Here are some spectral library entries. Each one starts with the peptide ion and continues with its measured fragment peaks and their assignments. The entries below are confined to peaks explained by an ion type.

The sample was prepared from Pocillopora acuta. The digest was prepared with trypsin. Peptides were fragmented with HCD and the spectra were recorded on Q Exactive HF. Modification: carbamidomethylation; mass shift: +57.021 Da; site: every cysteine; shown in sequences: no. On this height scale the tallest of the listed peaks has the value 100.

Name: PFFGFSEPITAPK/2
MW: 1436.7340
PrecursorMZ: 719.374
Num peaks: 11
102.055 20 E immonium
120.081 100 F immonium
129.102 84 y1-H2O
130.086 13 y1-NH3
147.113 23 y1
217.133 70 a2
244.165 23 y2
245.129 46 b2
842.464 14 y8
1046.551 24 y10
1193.618 33 y11
Chance of being right: 99%